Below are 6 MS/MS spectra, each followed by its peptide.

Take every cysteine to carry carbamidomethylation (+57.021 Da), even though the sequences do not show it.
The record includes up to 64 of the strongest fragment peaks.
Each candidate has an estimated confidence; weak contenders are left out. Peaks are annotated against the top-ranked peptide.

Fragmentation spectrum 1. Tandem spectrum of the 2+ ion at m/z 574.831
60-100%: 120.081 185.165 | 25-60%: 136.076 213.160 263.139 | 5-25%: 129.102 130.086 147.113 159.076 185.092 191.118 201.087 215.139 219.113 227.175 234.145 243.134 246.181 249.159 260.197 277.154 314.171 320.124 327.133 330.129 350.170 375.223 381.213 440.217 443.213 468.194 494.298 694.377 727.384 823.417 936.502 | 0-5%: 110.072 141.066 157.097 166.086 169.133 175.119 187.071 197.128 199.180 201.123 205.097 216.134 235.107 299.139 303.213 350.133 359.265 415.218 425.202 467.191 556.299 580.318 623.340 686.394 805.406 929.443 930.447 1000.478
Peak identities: 147.113 [y1], 234.145 [y2], 381.213 [y3], 494.298 [y4], 623.340 [y5], 694.377 [y6], 823.417 [y7], 936.502 [y8], 213.160 [b2], 129.102 [y1-H2O], 130.086 [y1-NH3], 216.134 [y2-H2O], 805.406 [y7-H2O], 185.165 [a2], 201.087 [internal-EA], 215.139 [internal-LE-CO], 235.107 [internal-FS], 243.134 [internal-LE], 314.171 [internal-LEA], 330.129 [internal-EAE], 443.213 [internal-LEAE], 120.081 [imm(F)]
Peptide: LVLEAELFSK
Match confidence: near certain, 99%
Intensity explained: 55%; Neutral mass: 1147.647 Da

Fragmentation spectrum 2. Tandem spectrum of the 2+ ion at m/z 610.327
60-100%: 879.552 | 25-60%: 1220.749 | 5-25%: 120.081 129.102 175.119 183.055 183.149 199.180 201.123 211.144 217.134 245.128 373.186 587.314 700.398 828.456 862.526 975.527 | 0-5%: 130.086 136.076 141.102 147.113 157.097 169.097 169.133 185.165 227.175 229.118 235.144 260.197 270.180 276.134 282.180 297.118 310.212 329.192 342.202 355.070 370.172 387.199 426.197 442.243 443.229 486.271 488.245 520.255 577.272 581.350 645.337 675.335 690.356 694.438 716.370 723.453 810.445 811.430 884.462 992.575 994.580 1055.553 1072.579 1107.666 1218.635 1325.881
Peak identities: 175.119 [y1], 387.199 [y3], 488.245 [y4], 587.314 [y5], 700.398 [y6], 828.456 [y7], 975.527 [y8], 1072.579 [y9], 245.128 [b2], 520.255 [b4], 370.172 [y3-NH3], 810.445 [y7-H2O], 811.430 [y7-NH3], 1055.553 [y9-NH3], 217.134 [a2], 373.186 [internal-PFQ], 486.271 [internal-PFQL], 120.081 [imm(F)]
Peptide: FPFQLVTPDR
Match confidence: near certain, 99%
Intensity explained: 28%; Neutral mass: 1218.639 Da

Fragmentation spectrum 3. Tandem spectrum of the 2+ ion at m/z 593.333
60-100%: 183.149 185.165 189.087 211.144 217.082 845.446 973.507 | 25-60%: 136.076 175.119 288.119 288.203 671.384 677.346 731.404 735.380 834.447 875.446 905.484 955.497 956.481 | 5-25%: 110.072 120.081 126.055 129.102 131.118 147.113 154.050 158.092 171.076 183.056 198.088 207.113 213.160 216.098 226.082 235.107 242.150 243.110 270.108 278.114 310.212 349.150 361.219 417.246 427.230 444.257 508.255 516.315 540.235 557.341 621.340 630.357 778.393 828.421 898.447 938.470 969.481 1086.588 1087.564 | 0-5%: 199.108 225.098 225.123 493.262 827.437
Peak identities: 175.119 [y1], 288.203 [y2], 417.246 [y3], 516.315 [y4], 630.357 [y5], 731.404 [y6], 845.446 [y7], 973.507 [y8], 1086.588 [y9], 213.160 [b2], 158.092 [y1-NH3], 827.437 [y7-H2O], 828.421 [y7-NH3], 955.497 [y8-H2O], 956.481 [y8-NH3], 185.165 [a2]
Peptide: VLQNTNVELR
Match confidence: near certain, 99%
Intensity explained: 35%; Neutral mass: 1184.651 Da

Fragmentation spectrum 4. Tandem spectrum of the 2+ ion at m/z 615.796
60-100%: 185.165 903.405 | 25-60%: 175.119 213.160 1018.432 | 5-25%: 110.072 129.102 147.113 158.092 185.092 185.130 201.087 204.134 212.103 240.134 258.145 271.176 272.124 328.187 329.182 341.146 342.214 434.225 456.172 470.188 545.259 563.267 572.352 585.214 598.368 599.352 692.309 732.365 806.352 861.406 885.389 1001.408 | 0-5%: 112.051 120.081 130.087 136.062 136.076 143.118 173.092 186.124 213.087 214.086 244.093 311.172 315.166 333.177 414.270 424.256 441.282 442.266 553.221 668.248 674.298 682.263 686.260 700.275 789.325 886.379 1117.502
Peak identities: 147.113 [y1], 204.134 [y2], 333.177 [y3], 434.225 [y4], 563.267 [y5], 692.309 [y6], 806.352 [y7], 903.405 [y8], 1018.432 [y9], 1117.502 [y10], 213.160 [b2], 328.187 [b3], 129.102 [y1-H2O], 130.087 [y1-NH3], 186.124 [y2-H2O], 315.166 [y3-H2O], 545.259 [y5-H2O], 674.298 [y6-H2O], 789.325 [y7-NH3], 885.389 [y8-H2O], 886.379 [y8-NH3], 1001.408 [y9-NH3], 185.165 [a2], 185.092 [internal-DP-CO], 212.103 [internal-PN], 213.087 [internal-DP], 244.093 [internal-NE], 341.146 [internal-PNE], 456.172 [internal-DPNE], 470.188 [internal-PNEE], 700.275 [internal-PNEETE]
Peptide: LVDPNEETEGK
Match confidence: near certain, 99%
Intensity explained: 65%; Protein's organism: Spodoptera frugiperda; Neutral mass: 1229.577 Da

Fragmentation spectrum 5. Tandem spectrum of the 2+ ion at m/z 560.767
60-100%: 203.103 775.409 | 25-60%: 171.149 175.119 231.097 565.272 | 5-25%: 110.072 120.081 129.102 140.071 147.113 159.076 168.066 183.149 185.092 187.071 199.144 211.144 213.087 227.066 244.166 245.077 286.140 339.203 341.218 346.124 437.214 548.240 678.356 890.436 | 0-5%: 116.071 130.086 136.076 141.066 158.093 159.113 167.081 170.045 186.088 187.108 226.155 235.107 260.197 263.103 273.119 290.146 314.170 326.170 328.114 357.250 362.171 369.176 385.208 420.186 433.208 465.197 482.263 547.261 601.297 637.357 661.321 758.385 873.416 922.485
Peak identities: 175.119 [y1], 290.146 [y2], 437.214 [y3], 565.272 [y4], 678.356 [y5], 775.409 [y6], 890.436 [y7], 231.097 [b2], 346.124 [b3], 158.093 [y1-NH3], 273.119 [y2-NH3], 420.186 [y3-NH3], 547.261 [y4-H2O], 758.385 [y6-NH3], 873.416 [y7-NH3], 213.087 [b2-H2O], 328.114 [b3-H2O], 203.103 [a2], 183.149 [internal-PI-CO], 211.144 [internal-PI], 227.066 [internal-ED-H2O], 235.107 [internal-FD-CO], 245.077 [internal-ED], 263.103 [internal-FD], 326.170 [internal-DPI], 339.203 [internal-PIQ], 601.297 [internal-PIQFD], 120.081 [imm(F)]
Peptide: TEDPIQFDR
Match confidence: near certain, 99%
Intensity explained: 62%; Neutral mass: 1119.519 Da

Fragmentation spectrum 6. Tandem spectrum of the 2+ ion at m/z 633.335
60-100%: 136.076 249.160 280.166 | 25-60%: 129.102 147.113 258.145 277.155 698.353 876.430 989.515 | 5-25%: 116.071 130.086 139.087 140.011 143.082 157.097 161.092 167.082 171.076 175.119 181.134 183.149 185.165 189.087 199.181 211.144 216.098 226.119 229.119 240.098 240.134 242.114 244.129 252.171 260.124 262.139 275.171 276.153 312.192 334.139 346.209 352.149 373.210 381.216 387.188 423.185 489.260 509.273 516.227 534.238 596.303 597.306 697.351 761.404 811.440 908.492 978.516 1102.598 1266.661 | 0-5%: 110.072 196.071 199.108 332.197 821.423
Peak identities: 147.113 [y1], 276.153 [y2], 534.238 [y4], 761.404 [y6], 876.430 [y7], 989.515 [y8], 1102.598 [y9], 277.155 [b2], 129.102 [y1-H2O], 130.086 [y1-NH3], 258.145 [y2-H2O], 387.188 [y3-H2O], 516.227 [y4-H2O], 249.160 [a2], 136.076 [imm(Y)]
Peptide: YLIDKVEEEK
Match confidence: near certain, 99%
Intensity explained: 44%; Neutral mass: 1264.655 Da

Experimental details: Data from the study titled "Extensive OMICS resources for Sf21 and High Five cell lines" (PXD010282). Species in the dataset: Spodoptera frugiperda and Trichoplusia ni. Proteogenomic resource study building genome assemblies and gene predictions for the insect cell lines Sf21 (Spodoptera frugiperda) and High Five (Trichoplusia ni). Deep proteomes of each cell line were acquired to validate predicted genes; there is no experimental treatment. Proteins were subjected to digestion with trypsin. Fragments with a clear isotope pattern were recalculated as singly charged ions.